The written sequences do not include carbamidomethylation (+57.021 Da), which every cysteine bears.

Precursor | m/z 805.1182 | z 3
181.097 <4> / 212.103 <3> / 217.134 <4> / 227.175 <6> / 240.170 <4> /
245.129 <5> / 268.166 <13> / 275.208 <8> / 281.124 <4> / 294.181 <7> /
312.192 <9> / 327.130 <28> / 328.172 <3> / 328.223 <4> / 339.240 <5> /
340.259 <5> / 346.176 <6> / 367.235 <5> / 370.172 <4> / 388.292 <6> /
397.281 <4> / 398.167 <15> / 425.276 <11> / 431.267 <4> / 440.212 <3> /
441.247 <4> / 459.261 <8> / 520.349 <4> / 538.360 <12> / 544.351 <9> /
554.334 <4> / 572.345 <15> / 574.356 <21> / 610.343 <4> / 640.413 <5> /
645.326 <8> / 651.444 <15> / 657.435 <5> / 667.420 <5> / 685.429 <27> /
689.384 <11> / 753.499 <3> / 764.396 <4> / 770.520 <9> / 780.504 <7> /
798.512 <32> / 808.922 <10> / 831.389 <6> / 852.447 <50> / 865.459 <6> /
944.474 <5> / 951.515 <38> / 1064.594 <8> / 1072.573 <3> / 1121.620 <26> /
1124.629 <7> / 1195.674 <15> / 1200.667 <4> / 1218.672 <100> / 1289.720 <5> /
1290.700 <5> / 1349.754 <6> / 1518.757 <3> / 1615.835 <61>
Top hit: FPTLILLPGGDAPGLVYDGEIKK
Confidence: very high, 99%
PTMs: none
Formula: C114H181N25O32
Error: +1.0 ppm
Bond coverage: 16 of 22
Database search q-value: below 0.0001
Protein match: protein disulfide-isomerase (SMACR_01494, A0A8S8ZG83)
Location: 212-234
Taxon: Sordaria macrospora
Observed mass: 2412.333 Da
Peaks accounted for:
181.097 <4> = ? / 212.103 <3> = internal PGG / 217.134 <4> = a2 / 227.175 <6> = internal LI / 240.170 <4> = ? /
245.129 <5> = b2 / 268.166 <13> = internal LPG / 275.208 <8> = y2 / 281.124 <4> = ? / 294.181 <7> = internal PTL-H2O /
312.192 <9> = internal PTL / 327.130 <28> = internal PGGD / 328.172 <3> = ? / 328.223 <4> = internal TLI / 339.240 <5> = ? /
340.259 <5> = internal LIL / 346.176 <6> = b3 / 367.235 <5> = internal PGLV / 370.172 <4> = ? / 388.292 <6> = y3 /
397.281 <4> = ? / 398.167 <15> = internal PGGDA / 425.276 <11> = internal PTLI / 431.267 <4> = a4 / 440.212 <3> = ? /
441.247 <4> = b4-H2O / 459.261 <8> = b4 / 520.349 <4> = ? / 538.360 <12> = internal PTLIL / 544.351 <9> = a5 /
554.334 <4> = b5-H2O / 572.345 <15> = b5 / 574.356 <21> = y5 / 610.343 <4> = ? / 640.413 <5> = ? /
645.326 <8> = internal PGLVYD / 651.444 <15> = internal PTLILL / 657.435 <5> = a6 / 667.420 <5> = b6-H2O / 685.429 <27> = b6 /
689.384 <11> = y6 / 753.499 <3> = ? / 764.396 <4> = ? / 770.520 <9> = a7 / 780.504 <7> = b7-H2O /
798.512 <32> = b7 / 808.922 <10> = ? / 831.389 <6> = ? / 852.447 <50> = y7 / 865.459 <6> = ? /
944.474 <5> = ? / 951.515 <38> = y8 / 1064.594 <8> = y9 / 1072.573 <3> = ? / 1121.620 <26> = y10 /
1124.629 <7> = b11 / 1195.674 <15> = b12 / 1200.667 <4> = y11-H2O / 1218.672 <100> = y11 / 1289.720 <5> = y12 /
1290.700 <5> = ? / 1349.754 <6> = b14 / 1518.757 <3> = ? / 1615.835 <61> = y16

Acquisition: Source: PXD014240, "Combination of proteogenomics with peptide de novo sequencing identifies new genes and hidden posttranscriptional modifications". Sample origin: Sordaria macrospora. The sample: strain: R19027 (wild type); genotype: wild type; genome: PRJNA391581; material: mycelium; time: 7 days; medium: BMM liquid medium; method: trypsin digestion, pH 8. Digestion was done with trypsin.